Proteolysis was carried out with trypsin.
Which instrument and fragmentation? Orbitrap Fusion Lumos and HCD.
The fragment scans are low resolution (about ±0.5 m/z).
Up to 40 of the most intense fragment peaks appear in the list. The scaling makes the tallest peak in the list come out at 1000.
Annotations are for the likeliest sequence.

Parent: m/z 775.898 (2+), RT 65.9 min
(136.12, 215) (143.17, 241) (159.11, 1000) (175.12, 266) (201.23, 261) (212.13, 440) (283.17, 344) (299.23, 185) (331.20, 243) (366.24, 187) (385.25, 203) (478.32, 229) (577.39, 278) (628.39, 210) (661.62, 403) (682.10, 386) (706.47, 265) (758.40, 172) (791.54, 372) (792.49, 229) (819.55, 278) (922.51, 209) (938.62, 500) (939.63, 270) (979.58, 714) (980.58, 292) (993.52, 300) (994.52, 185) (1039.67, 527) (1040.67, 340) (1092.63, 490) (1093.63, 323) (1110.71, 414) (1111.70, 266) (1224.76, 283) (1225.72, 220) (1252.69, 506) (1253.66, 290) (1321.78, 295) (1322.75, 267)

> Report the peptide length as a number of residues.
A total of 13 residues.

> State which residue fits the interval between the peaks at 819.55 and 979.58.
The difference is 160.03, which corresponds to cysteine (C) with carbamidomethylation, residue mass 160.03.

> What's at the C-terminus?
R (arginine).

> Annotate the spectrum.
175.12	y1 +R
331.20	y3 +GV
478.32	y4 +F
577.39	y5 +V
706.47	y6 +E
819.55	y7 +L
979.58	y8 +C[+57.0215]
1092.63	y9 +L
1252.69	y10 +C[+57.0215]
299.23	b3 +GIQ
143.17	a2
980.58	y8 iso1
1093.63	y9 iso1
1253.66	y10 iso1

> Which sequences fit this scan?
GIQC[+57.0215]LC[+57.0215]LEVFGVR
Assignment confidence: 99%
Not ruled out: none in contention

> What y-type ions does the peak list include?
y1, y3, y4, y5, y6, y7, y8, y9 and y10.

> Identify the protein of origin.
Mitochondrial intermediate peptidase, putative (Tb10.6k15.0490, Q389Z4), residues 322 to 334.

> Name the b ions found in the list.
b3.